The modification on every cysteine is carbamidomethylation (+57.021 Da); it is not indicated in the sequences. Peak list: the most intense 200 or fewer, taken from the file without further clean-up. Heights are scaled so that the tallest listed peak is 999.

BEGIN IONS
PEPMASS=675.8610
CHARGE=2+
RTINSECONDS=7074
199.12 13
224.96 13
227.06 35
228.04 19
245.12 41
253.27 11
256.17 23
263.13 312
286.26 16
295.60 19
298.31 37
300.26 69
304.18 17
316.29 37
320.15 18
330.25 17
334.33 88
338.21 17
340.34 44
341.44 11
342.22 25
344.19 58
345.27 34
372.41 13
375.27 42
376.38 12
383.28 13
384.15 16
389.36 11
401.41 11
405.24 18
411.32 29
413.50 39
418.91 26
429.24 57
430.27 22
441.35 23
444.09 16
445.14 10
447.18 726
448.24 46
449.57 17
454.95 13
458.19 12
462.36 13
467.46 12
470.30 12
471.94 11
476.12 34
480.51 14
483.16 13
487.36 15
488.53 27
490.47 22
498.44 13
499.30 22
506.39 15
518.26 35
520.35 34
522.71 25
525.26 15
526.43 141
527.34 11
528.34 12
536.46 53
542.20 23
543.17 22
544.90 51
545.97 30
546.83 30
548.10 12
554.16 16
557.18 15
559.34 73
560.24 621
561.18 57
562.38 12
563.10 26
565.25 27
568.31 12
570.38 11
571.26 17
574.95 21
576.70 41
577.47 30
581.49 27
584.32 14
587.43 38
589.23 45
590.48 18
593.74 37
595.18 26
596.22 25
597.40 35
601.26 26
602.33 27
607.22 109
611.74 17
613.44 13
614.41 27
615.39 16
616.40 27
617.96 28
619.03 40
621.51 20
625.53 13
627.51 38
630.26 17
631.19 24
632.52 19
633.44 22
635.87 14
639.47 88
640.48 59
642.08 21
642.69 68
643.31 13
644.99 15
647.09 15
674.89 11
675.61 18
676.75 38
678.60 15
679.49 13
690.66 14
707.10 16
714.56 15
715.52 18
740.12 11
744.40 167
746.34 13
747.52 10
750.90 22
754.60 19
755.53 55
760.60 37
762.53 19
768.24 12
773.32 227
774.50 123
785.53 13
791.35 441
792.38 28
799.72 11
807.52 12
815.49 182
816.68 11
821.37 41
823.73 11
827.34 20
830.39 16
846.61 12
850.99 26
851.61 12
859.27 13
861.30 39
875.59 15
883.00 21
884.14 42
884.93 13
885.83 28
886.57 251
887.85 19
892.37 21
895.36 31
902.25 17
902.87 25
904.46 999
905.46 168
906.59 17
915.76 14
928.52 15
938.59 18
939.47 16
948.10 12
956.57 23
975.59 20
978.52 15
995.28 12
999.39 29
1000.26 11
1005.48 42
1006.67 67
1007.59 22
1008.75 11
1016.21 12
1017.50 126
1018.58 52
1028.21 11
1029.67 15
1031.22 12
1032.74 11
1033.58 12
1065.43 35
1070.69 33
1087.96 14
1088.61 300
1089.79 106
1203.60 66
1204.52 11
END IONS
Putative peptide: LATSYAALILADE
Confidence in the match: 0.99
Close rivals: none
Modifications: none
Formula: C61H99N13O21
Calculated mass: 1349.7078 Da
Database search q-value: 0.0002
Source protein: Large ribosomal subunit protein P1C (rpp103, Q9UU78)
Protein positions: 6-18
Protein's organism: Schizosaccharomyces pombe
Order not shown by the fragments: L1-T3, S4-Y5, A7-L8
Explained peaks:
| m/z | ion |
|---|---|
| 904.46 | b9 |
| 447.18 | y4 |
| 560.24 | y5 |
| 791.35 | b8 |
| 263.13 | y2 |
| 1088.61 | b11 |
| 886.57 | b9-18 |
| 773.32 | b8-18 |
| 815.49 | y8 |
| 905.46 | b9 iso1 |
| 744.40 | y7 |
| 1017.50 | b10 |
| 774.50 | b8-18 iso1 |
| 607.22 | b6 |
| 1089.79 | b11 iso1 |
| 1203.60 | b12 |
| 561.18 | y5 iso1 |
| 1018.58 | b10 iso1 |
| 448.24 | y4 iso1 |
| 589.23 | b6-18 |
| 1065.43 | y10 |
| 518.26 | b5-18 |
| 792.38 | b8 iso1 |
| 542.20 | y5-18 |
| 816.68 | y8 iso1 |
| 1204.52 | b12 iso1 |

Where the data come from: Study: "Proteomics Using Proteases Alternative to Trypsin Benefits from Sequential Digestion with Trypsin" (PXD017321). Species: Schizosaccharomyces pombe OY26. Experimental condition: strain: oy26; material: whole cell lysate; extract: in-gel digest with GluC. For digestion, Glu-C was used. Acquisition details: instrument LTQ Orbitrap Elite, fragmentation CID. Fragments were measured at unit resolution, so match them within 0.5 m/z.